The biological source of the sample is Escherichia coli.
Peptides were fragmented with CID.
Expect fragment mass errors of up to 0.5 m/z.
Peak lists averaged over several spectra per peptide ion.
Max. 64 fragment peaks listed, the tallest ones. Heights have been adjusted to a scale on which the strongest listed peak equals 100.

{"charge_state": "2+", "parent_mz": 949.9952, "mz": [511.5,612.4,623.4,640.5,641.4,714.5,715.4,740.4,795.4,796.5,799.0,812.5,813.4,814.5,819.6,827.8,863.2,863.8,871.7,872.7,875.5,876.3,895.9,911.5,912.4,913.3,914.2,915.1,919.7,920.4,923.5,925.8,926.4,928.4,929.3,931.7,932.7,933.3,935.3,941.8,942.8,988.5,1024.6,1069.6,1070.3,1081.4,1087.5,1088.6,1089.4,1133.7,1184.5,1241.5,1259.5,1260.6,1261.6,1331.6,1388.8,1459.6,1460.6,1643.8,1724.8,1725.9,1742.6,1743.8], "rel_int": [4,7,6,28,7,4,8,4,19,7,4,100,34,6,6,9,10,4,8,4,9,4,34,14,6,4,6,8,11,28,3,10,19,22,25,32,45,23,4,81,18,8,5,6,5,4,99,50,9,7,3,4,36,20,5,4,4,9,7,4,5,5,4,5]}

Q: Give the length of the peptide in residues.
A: Residue count: 18.

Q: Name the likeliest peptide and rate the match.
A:
1) RVAALEGDVLGSYQHGAR, firm, 99%

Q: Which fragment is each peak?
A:
- 812.5: b8
- 1087.5: y10
- 941.8: p-NH3++
- 1088.6: y10 iso1
- 1259.5: y12
- 813.4: b8 iso1
- 640.5: b6
- 1260.6: y12 iso1
- 795.4: b8-NH3
- 911.5: b9
- 863.2: b17++ or y17-H2O++
- 1459.6: b14
- 875.5: y8
- 827.8: b16++
- 988.5: y9
- 641.4: b6 iso1
- 1460.6: b14 iso1
- 796.5: b8-NH3 iso1
- 612.4: a6
- 623.4: b6-NH3
- 912.4: b9 iso1
- 1069.6: y10-H2O
- 1024.6: b10
- 511.5: b5
- 1331.6: b13
- 1643.8: y16
- 1388.8: y13
- 1241.5: y12-H2O
- 1184.5: y11-H2O

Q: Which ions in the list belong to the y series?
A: y8, y9, y10, y12, y13 and y16.